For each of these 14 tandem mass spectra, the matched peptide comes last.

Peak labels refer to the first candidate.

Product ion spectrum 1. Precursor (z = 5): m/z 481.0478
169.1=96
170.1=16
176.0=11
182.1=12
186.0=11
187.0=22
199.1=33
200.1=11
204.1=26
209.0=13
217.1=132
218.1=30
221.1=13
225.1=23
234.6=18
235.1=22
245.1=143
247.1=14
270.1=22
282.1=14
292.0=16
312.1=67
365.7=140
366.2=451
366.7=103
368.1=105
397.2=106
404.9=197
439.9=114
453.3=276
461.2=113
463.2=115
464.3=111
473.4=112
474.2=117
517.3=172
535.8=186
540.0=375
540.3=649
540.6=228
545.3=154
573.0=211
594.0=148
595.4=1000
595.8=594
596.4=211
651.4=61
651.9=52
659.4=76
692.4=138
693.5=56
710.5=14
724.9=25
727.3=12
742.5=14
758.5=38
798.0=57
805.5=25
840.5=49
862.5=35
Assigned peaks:
- y9^2, 517.3
- y11^2, 595.4
- y11^3, 397.2
- y12^2, 659.4
- y15^2, 798.0
- y17^3, 594.0
- b2, 245.1
- b5^2, 312.1
- b9^2, 461.2
- a2, 217.1
- y6-H2O or a6, 692.4
Leading candidate: IMLHQPSGGYQGVAHDIEIHAK
Conf.: 99%
Intensity explained: 29%; Bonds covered: 7 of 21; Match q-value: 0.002; Protein match: ATP-dependent Clp protease proteolytic subunit (clpP, A0A1E7YVN8); Observed mass: 2400.203 Da; Order not fixed by the main ion series: I1-M2, L3-Q5, P6-S7, G12-V13, A14-K22

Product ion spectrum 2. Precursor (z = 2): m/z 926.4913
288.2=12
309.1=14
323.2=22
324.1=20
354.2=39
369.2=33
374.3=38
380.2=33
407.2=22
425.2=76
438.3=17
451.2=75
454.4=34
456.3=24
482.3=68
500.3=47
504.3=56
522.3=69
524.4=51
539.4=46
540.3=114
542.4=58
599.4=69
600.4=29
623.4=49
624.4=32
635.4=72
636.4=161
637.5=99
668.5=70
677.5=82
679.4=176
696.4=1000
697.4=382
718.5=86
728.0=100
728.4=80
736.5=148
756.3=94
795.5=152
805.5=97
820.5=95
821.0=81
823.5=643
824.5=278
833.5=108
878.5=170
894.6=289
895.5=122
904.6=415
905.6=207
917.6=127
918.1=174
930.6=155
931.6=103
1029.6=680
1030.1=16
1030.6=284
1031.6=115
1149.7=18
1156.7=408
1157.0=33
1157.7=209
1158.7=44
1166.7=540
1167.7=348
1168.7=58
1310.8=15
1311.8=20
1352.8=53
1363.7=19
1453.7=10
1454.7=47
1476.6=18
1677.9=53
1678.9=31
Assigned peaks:
- y4, 374.3
- y6, 542.4
- y7, 599.4
- y8, 696.4
- y9, 833.5
- y10, 930.6
- y11, 1029.6
- y12, 1166.7
- y13, 1352.8
- y15^2, 820.5
- b4, 500.3
- b6, 823.5
- b9, 1156.7
- b11, 1310.8
- b16, 1677.9
- y6-H2O, 524.4
- y8-NH3, 679.4
- y14-H2O^2, 718.5
- b4-H2O, 482.3
- b5-H2O, 668.5
- b6-H2O, 805.5
- b7-H2O, 904.6
- a6, 795.5
- a7, 894.6
- p-H2O^2, 917.6
- y7 isotope, 600.4
- y8 isotope, 697.4
- b6 isotope, 824.5
- b7-H2O isotope, 905.6
- y10 isotope, 931.6
- y12 isotope, 1167.7
- b16 isotope, 1678.9
Leading candidate: VLWTWHVPHPGPAGAAR
Conf.: 99%
Intensity explained: 69%; Bonds covered: 11 of 16; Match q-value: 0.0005; Protein match: TetH (tetH, A4ZV25); Observed mass: 1850.968 Da; Order not fixed by the main ion series: V1-L2, W3-T4, P12-A13, G14-A16

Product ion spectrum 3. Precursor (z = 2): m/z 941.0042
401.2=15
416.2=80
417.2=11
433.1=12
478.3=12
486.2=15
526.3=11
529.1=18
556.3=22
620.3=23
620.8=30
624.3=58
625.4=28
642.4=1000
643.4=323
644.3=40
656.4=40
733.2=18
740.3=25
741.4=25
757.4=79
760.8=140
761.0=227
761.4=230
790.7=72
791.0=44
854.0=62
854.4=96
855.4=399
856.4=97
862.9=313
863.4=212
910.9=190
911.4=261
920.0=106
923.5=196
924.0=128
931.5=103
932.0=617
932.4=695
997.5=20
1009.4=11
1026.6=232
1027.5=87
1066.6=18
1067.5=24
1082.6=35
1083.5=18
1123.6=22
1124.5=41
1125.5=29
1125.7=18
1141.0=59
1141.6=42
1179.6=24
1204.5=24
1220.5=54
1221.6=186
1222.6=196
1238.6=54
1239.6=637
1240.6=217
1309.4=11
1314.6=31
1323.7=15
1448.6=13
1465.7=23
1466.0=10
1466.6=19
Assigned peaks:
- y4, 416.2
- y6, 642.4
- y7, 757.4
- y9, 1026.6
- y10, 1141.6
- y11, 1238.6
- b3, 401.2
- b7, 855.4
- b10, 1239.6
- b12, 1465.7
- b15^2, 854.4
- y6-H2O, 624.3
- y10-H2O, 1123.6
- y11-H2O, 1220.5
- b10-NH3, 1222.6
- b10-H2O or y11-NH3, 1221.6
- p-H2O^2, 932.0
- y4 isotope, 417.2
- b7 isotope, 856.4
- y9 isotope, 1027.5
- b10 isotope, 1240.6
Leading candidate: MLRLEPDLRDPEAVAR
Conf.: 99%
Intensity explained: 51%; Bonds covered: 8 of 15; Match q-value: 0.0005; Protein match: Probable inorganic carbon transporter subunit DabA (dabA, A0A1E7YT73); Observed mass: 1879.994 Da; Order not fixed by the main ion series: M1-R3, L4-E5, L8-R9, P11-E12, A13-A15

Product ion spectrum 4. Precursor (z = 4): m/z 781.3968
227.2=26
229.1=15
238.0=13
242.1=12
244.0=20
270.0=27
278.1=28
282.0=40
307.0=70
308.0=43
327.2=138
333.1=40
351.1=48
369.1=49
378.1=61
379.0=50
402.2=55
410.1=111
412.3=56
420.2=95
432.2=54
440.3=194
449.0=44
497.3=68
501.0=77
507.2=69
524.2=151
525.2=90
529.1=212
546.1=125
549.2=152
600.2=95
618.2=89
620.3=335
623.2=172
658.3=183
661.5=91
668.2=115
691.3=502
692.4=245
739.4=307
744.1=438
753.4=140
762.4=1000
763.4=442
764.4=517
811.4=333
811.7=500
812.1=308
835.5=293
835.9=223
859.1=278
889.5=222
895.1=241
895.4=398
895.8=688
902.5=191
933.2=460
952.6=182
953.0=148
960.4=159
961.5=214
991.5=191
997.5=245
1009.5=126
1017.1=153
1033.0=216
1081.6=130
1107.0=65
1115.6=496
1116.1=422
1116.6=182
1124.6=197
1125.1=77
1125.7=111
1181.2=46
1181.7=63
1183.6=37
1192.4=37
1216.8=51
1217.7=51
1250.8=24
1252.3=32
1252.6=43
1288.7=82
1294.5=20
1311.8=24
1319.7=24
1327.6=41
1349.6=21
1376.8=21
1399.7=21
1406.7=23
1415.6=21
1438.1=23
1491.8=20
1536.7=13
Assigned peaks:
- y3, 333.1
- y4, 420.2
- y5, 549.2
- y6, 620.3
- y7, 691.3
- y8, 762.4
- y15^2, 764.4
- y26^3, 895.4
- y27^3, 933.2
- b4, 327.2
- b5, 440.3
- b6, 497.3
- b8, 739.4
- b19^2, 960.4
- b20^2, 1017.1
- b22^2, 1124.6
- b23^2, 1181.2
- b24^2, 1216.8
- b25^2, 1252.3
- y4-H2O, 402.2
- y23-H2O^2, 1183.6
- b22-H2O^2, 1115.6
- a5, 412.3
- y7 isotope, 692.4
- y8 isotope, 763.4
Leading candidate: AAALLGELPSWDATSLHDALQSLAAAESEGK
Conf.: 99%
Intensity explained: 41%; Bonds covered: 14 of 30; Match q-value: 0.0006; Observed mass: 3121.558 Da; Order not fixed by the main ion series: A1-L4, E7-L8, P9-L16, H17-A19, Q21-S22, E29-K31

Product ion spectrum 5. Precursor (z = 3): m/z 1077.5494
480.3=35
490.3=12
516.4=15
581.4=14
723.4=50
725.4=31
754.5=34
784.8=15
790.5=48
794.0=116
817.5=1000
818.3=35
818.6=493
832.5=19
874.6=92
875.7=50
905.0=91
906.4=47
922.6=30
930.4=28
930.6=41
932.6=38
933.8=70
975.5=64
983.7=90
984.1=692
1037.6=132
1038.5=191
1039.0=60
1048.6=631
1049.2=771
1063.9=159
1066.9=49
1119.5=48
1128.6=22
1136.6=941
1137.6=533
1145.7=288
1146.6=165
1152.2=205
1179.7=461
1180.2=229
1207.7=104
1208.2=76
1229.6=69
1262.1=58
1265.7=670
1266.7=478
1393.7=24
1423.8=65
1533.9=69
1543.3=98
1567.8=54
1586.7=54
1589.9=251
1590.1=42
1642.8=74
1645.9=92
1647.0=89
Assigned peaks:
- y4, 490.3
- y7, 817.5
- y8, 930.6
- y10, 1145.7
- y15, 1642.8
- y18^2, 983.7
- b8, 874.6
- b9, 1037.6
- b10, 1136.6
- b11, 1265.7
- b15, 1645.9
- b22^2, 1207.7
- y10-NH3, 1128.6
- b10-NH3, 1119.5
- b28-H2O^2, 1533.9
- b8 isotope, 875.7
- b10 isotope, 1137.6
- y10 isotope, 1146.6
- b11 isotope, 1266.7
- b15 isotope, 1647.0
Leading candidate: NPAYSDLLYVEPLLGPETINTLPDDTLEK
Conf.: 90%
Intensity explained: 48%; Bonds covered: 10 of 28; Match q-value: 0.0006; Protein match: Transaldolase (tal, A0A1E7YSH5); Observed mass: 3229.626 Da; Order not fixed by the main ion series: N1-L8, P12-L14, P16-I19, N20-T21, P23-D25, T26-K29

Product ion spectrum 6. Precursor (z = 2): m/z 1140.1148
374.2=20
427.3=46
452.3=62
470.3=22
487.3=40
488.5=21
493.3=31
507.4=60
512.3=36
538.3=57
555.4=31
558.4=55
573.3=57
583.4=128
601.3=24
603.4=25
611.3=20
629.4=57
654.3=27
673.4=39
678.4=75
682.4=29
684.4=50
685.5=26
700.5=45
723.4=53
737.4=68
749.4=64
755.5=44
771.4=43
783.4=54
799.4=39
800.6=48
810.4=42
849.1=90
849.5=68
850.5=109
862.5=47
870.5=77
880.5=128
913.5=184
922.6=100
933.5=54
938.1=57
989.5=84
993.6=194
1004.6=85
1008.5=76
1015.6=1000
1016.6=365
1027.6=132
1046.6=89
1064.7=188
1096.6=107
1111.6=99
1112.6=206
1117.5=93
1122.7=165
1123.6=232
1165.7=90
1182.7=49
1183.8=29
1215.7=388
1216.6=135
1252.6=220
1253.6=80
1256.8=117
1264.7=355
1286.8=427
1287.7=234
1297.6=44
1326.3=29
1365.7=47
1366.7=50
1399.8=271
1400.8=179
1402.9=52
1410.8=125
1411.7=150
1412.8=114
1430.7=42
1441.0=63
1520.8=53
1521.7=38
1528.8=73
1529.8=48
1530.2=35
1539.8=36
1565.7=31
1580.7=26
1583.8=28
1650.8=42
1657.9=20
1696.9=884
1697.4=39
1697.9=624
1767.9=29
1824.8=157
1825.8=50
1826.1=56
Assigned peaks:
- y3, 374.2
- y4, 487.3
- y5, 558.4
- y6, 629.4
- y8, 771.4
- y10, 1015.6
- y12, 1215.7
- y13, 1286.8
- y14, 1399.8
- y15, 1528.8
- y16^2, 800.6
- y17, 1696.9
- y17^2, 849.1
- y18, 1767.9
- b5, 512.3
- b6, 583.4
- b9, 880.5
- b10, 993.6
- b11, 1064.7
- b13, 1264.7
- b17, 1650.8
- y4-NH3, 470.3
- y6-H2O, 611.3
- y7-H2O, 682.4
- b9-H2O, 862.5
- b11-H2O, 1046.6
- b12-H2O, 1117.5
- a4, 427.3
- a6, 555.4
- a8, 723.4
- y10 isotope, 1016.6
- y12 isotope, 1216.6
- y13 isotope, 1287.7
- y14 isotope, 1400.8
- y15 isotope, 1529.8
Leading candidate: MPLLGAPAELAAEPFAAAALAQR
Conf.: 98%
Intensity explained: 53%; Bonds covered: 13 of 22; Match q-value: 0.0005; Protein match: Probable inorganic carbon transporter subunit DabA (dabA, A0A1E7YQI7); Observed mass: 2278.215 Da; Order not fixed by the main ion series: M1-G5, A12-E13, P14-F15, A21-R23

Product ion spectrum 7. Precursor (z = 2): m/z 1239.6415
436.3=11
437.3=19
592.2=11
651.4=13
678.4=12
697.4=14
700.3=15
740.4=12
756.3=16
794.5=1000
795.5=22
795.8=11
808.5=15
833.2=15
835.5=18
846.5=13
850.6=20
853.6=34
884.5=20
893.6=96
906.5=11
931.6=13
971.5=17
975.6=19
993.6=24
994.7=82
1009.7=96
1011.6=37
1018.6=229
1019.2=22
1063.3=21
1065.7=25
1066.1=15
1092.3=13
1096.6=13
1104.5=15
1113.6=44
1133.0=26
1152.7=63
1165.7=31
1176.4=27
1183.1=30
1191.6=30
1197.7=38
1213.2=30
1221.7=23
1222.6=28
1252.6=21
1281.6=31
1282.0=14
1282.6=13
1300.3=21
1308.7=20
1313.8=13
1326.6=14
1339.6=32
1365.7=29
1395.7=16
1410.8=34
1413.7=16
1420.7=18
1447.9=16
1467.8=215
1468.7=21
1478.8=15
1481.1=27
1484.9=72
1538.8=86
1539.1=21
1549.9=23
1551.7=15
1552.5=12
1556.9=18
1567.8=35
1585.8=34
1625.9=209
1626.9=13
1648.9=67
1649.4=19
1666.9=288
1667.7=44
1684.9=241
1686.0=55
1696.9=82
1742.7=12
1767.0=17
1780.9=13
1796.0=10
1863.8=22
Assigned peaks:
- y6, 794.5
- y7, 893.6
- y8, 994.7
- y9, 1065.7
- y10, 1152.7
- y12, 1410.8
- y13, 1467.8
- y14, 1538.8
- y15, 1625.9
- y16, 1696.9
- y19^2, 1018.6
- b8, 853.6
- b10, 1011.6
- b12, 1197.7
- b14, 1413.7
- b15, 1484.9
- b16, 1585.8
- b17, 1684.9
- y19-H2O^2, 1009.7
- b10-H2O, 993.6
- b13-H2O, 1308.7
- b16-H2O, 1567.8
- b17-H2O, 1666.9
- y6 isotope, 795.5
- y13 isotope, 1468.7
- y15 isotope, 1626.9
- b17-H2O isotope, 1667.7
- b17 isotope, 1686.0
Leading candidate: ESLLPELASAGEESATVPFLVYR
Conf.: 99%
Intensity explained: 73%; Bonds covered: 12 of 22; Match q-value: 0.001; Protein match: Uncharacterized protein (BAE27_15905, A0A1E7YYZ8); Observed mass: 2477.268 Da; Order not fixed by the main ion series: E1-L4, P5-L7, P18-R23

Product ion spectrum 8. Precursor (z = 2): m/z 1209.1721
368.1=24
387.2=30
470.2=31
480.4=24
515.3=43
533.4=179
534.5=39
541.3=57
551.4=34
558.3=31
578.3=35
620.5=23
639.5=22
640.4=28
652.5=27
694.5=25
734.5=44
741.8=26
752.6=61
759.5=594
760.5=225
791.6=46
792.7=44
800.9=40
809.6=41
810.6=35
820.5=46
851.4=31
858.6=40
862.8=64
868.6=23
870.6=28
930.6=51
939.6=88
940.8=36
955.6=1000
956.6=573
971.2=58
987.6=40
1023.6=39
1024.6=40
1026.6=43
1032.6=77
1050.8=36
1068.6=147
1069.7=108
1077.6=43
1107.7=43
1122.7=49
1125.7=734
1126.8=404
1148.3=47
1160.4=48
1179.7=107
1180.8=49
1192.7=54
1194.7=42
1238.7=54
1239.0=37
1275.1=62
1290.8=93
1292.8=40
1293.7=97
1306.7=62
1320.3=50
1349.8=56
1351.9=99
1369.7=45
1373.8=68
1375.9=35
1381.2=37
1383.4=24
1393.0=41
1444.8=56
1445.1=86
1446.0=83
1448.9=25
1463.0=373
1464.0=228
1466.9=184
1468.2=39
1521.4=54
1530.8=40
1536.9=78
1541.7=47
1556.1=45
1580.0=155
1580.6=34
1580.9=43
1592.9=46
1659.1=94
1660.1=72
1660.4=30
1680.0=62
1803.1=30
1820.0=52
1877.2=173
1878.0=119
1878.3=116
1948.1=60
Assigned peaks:
- y5, 533.4
- y7, 759.5
- y8, 858.6
- y9, 955.6
- y10, 1068.6
- y11, 1125.7
- y12, 1238.7
- y13, 1351.9
- y14, 1466.9
- y15, 1580.0
- y18, 1877.2
- y19, 1948.1
- b6, 541.3
- b12, 1179.7
- b13, 1292.8
- b14, 1349.8
- b15, 1463.0
- b17, 1659.1
- y5-H2O, 515.3
- y11-H2O, 1107.7
- y14-H2O, 1448.9
- b9-H2O, 820.5
- b15-H2O, 1445.1
- y5 isotope, 534.5
- y7 isotope, 760.5
- y9 isotope, 956.6
- y10 isotope, 1069.7
- y11 isotope, 1126.8
- b15-H2O isotope, 1446.0
- b15 isotope, 1464.0
- b17 isotope, 1660.1
- y18 isotope, 1878.0
Leading candidate: GLADLAPTVLDLLGLPVPEPMTGK
Conf.: 99%
Intensity explained: 67%; Bonds covered: 12 of 23; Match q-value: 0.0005; Observed mass: 2416.330 Da; Order not fixed by the main ion series: G1-L5, P7-V9, P18-E19, P20-K24

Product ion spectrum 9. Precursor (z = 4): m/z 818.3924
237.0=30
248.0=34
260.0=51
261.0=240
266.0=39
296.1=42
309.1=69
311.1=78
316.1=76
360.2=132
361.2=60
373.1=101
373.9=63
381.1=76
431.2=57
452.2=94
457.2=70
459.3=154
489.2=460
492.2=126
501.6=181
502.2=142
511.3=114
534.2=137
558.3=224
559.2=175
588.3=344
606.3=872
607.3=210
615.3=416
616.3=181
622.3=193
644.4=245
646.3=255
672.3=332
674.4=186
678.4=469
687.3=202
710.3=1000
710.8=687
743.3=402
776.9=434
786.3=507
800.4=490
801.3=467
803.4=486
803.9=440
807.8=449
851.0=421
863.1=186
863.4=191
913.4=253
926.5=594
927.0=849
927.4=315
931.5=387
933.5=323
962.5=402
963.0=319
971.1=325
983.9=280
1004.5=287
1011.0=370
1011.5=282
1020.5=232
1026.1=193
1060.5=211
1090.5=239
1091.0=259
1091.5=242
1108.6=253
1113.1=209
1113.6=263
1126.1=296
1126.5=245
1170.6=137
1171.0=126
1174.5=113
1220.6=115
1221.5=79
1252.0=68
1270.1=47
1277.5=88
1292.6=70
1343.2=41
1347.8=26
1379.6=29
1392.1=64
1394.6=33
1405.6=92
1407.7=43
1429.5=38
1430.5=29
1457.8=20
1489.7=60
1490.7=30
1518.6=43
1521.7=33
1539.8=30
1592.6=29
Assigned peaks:
- y2, 261.0
- y3, 360.2
- y4, 489.2
- y5, 588.3
- y8, 931.5
- y14, 1405.6
- y15^2, 776.9
- y18^2, 926.5
- y20^2, 1026.1
- y21^2, 1090.5
- b5, 606.3
- b9, 1020.5
- b10, 1091.5
- b11, 1220.6
- b14, 1518.6
- b15^2, 803.4
- b17^2, 933.5
- b18^2, 983.9
- b23^2, 1170.6
- y8-H2O, 913.4
- b16-H2O^2, 851.0
- y22^2 or b22-H2O^2, 1126.1
- b5 isotope, 607.3
- b11 isotope, 1221.5
Leading candidate: QDQYAPMSVAEQAVSLFTASSGALDDVEVNK
Conf.: 90%
Intensity explained: 32%; Bonds covered: 15 of 30; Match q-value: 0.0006; Protein match: ATP synthase subunit alpha (atpA, A0A1E7YX58); Observed mass: 3269.540 Da; Order not fixed by the main ion series: Q1-A5, P6-V9, Q12-A13, A19-A23, L24-D26, N30-K31

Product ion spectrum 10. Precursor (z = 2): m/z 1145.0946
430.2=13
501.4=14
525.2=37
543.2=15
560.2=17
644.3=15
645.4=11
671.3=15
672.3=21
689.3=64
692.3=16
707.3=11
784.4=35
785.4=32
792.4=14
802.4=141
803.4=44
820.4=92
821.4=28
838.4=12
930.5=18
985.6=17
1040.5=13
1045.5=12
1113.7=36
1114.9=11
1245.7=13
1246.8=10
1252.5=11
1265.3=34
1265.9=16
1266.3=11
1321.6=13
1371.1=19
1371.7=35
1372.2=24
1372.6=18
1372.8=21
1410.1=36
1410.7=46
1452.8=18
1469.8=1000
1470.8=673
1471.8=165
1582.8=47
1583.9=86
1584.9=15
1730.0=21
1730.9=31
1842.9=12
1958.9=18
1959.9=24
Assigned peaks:
- y5, 501.4
- y9, 985.6
- y10, 1113.7
- y13, 1469.8
- y14, 1582.8
- y15, 1730.0
- b6, 560.2
- b7, 707.3
- b8, 820.4
- b10, 1045.5
- b6-NH3, 543.2
- b7-H2O, 689.3
- b8-H2O, 802.4
- b8 isotope, 821.4
- y10 isotope, 1114.9
- y13 isotope, 1470.8
Leading candidate: SAGTQDFLPQMQEELLAVIAK
Conf.: 99%
Intensity explained: 69%; Bonds covered: 7 of 20; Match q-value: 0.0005; Protein match: Cell division topological specificity factor (minE, A0A1E7YJ20); Observed mass: 2288.175 Da; Order not fixed by the main ion series: S1-D6, P9-Q10, E13-L16, A17-K21

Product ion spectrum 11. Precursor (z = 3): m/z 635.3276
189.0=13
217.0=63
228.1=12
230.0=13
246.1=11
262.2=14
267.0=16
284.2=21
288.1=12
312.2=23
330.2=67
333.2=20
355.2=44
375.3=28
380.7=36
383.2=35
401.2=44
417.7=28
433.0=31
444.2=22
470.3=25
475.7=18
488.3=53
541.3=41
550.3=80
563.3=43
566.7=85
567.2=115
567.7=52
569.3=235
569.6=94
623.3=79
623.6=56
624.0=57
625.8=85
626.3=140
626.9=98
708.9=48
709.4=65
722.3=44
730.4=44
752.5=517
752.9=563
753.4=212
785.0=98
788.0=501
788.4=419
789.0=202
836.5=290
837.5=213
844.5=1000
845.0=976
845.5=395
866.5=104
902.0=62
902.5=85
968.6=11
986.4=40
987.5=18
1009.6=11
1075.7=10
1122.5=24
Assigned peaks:
- y11^2, 708.9
- y12^2, 752.5
- y13^2, 788.0
- y14^2, 844.5
- y15^2, 902.0
- b2, 217.0
- b3, 330.2
- b4, 401.2
- b5, 488.3
- b7, 722.3
- b3-H2O, 312.2
- b4-H2O, 383.2
- b5-H2O, 470.3
- b6-H2O, 541.3
Leading candidate: TDLASAYLIEKEPYYK
Conf.: 90%
Intensity explained: 32%; Bonds covered: 6 of 15; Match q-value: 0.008; Protein match: AAA family ATPase (BAE27_01560, A0A1E7YQZ5); Observed mass: 1902.961 Da; Order not fixed by the main ion series: A6-Y7, L8-K16

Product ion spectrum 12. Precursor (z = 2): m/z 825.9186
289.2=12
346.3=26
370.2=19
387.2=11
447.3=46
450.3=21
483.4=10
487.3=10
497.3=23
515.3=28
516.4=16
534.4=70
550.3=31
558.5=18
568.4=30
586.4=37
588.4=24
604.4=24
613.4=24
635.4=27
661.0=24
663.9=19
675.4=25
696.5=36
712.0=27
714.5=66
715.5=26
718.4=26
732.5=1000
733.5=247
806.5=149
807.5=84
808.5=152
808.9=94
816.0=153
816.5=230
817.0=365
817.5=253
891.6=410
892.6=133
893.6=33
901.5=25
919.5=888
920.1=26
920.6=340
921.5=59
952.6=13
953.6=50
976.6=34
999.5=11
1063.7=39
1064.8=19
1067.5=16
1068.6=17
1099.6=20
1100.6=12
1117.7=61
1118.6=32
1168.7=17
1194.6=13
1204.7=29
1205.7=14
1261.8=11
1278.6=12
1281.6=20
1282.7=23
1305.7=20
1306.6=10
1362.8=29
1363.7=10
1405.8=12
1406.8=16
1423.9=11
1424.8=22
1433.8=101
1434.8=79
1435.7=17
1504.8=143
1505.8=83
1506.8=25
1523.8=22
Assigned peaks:
- y4, 346.3
- y5, 447.3
- y6, 534.4
- y7, 635.4
- y8, 732.5
- y10, 976.6
- y11, 1063.7
- y13, 1281.6
- b6, 588.4
- b7, 675.4
- b8, 806.5
- b9, 919.5
- b11, 1117.7
- b12, 1204.7
- b13, 1305.7
- b14, 1362.8
- b15, 1433.8
- b16, 1504.8
- y8-H2O, 714.5
- b9-H2O, 901.5
- b11-H2O, 1099.6
- a9, 891.6
- p-H2O^2, 817.0
- y8 isotope, 733.5
- b8 isotope, 807.5
- y11 isotope, 1064.8
- b11 isotope, 1118.6
- b12 isotope, 1205.7
- b13 isotope, 1306.6
- b14 isotope, 1363.7
- b15 isotope, 1434.8
- b16 isotope, 1505.8
Leading candidate: ARAASMSMIPTSTGAAK
Conf.: 99%
Intensity explained: 65%; Bonds covered: 12 of 16; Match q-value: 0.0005; Observed mass: 1649.823 Da; Order not fixed by the main ion series: A1-A4, S5-M6

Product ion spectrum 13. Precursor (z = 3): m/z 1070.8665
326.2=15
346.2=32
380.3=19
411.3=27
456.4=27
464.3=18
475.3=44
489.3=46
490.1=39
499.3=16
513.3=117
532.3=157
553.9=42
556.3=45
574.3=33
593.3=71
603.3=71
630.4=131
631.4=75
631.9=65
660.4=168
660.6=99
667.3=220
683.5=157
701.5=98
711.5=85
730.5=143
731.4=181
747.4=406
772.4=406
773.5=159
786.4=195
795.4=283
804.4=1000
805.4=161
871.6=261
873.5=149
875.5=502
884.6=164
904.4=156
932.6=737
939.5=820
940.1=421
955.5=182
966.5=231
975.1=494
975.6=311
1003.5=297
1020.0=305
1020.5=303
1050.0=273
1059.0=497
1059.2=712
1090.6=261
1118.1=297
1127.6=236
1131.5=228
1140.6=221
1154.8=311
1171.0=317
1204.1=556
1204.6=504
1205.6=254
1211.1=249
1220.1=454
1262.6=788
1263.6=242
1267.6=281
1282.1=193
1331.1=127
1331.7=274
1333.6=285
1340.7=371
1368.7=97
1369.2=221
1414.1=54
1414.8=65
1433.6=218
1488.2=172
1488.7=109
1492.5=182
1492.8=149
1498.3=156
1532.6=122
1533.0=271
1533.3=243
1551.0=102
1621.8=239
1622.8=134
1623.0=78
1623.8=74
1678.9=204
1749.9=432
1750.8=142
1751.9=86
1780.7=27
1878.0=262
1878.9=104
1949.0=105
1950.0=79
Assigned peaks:
- y3, 346.2
- y4, 475.3
- y5, 532.3
- y7, 660.4
- y8, 747.4
- y9, 804.4
- y11, 932.6
- y13, 1090.6
- y14, 1205.6
- y15, 1262.6
- y15^2, 631.9
- y16, 1333.6
- y16^2, 667.3
- y18^2, 731.4
- y20^2, 795.4
- y24^2, 1020.0
- y27^2, 1171.0
- y28^2, 1220.1
- y34^2, 1492.5
- b6, 499.3
- b7, 630.4
- b8, 701.5
- b9, 772.4
- b10, 871.6
- b16, 1551.0
- b17, 1621.8
- b18, 1678.9
- b19, 1749.9
- b21, 1878.0
- b21^2, 939.5
- b22, 1949.0
- b22^2, 975.1
- b23^2, 1003.5
- b28^2, 1204.1
- b33^2, 1368.7
- b34^2, 1433.6
- y26-H2O^2, 1118.1
- y30-H2O^2, 1282.1
- b8-H2O, 683.5
- b35-H2O^2, 1488.2
- y9-H2O or y20-H2O^2, 786.4
- y10 or b19^2, 875.5
- y19 or b36^2, 1532.6
- b9 isotope, 773.5
- y9 isotope, 805.4
- y15 isotope, 1263.6
- b17 isotope, 1622.8
- b19 isotope, 1750.8
- b21 isotope, 1878.9
- b22 isotope, 1950.0
Leading candidate: GAVASLMAAVSTLLQHAGAGAAGDGTGAGSGAGEQAK
Conf.: 99%
Intensity explained: 61%; Bonds covered: 22 of 36; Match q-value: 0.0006; Protein match: Chaperone protein DnaK (dnaK, A0A1E7YMD0); Observed mass: 3209.578 Da; Order not fixed by the main ion series: G1-V3, A4-L6, S11-L13, L14-H16, G20-A21, G25-T26, G27-A28, G31-A32, Q35-K37

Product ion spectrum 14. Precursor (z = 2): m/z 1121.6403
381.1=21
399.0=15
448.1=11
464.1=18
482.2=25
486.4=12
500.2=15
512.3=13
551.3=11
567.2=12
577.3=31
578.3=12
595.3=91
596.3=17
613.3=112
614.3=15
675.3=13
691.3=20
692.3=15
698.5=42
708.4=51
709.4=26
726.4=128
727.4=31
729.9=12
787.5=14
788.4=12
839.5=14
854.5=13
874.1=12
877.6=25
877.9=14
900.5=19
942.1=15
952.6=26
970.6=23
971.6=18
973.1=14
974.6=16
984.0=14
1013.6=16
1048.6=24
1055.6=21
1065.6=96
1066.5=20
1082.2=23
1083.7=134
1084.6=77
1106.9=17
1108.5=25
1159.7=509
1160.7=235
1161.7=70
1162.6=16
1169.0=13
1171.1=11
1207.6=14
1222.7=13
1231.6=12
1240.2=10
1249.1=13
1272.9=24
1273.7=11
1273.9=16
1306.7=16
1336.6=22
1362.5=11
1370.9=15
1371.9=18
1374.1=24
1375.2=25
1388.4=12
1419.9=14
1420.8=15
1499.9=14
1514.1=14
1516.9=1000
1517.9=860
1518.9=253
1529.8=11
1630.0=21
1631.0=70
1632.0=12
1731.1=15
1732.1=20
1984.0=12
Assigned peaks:
- y7, 877.6
- y10, 1159.7
- y11, 1272.9
- y13, 1516.9
- y14, 1630.0
- b6, 613.3
- b7, 726.4
- b9, 970.6
- b10, 1083.7
- b6-H2O, 595.3
- b7-H2O, 708.4
- b9-H2O, 952.6
- b10-H2O, 1065.6
- a7, 698.5
- a10, 1055.6
- b6-H2O isotope, 596.3
- b6 isotope, 614.3
- b7 isotope, 727.4
- b9 isotope, 971.6
- b10-H2O isotope, 1066.5
- b10 isotope, 1084.6
- y10 isotope, 1160.7
- y13 isotope, 1517.9
Leading candidate: IPATETLPFLPGQYIDILLK
Conf.: 90%
Intensity explained: 73%; Bonds covered: 5 of 19; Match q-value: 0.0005; Protein match: CDP-6-deoxy-delta-3,4-glucoseen reductase (BAE27_15785, A0A1E7YIF2); Observed mass: 2241.266 Da; Order not fixed by the main ion series: I1-T6, P8-F9, P11-Q13, Y14-K20

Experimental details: The analysed material came from Acidithiobacillus caldus. The sample was digested using trypsin. Measurements were performed with LTQ Orbitrap Elite as the instrument. Fragment tolerance: 0.5 m/z.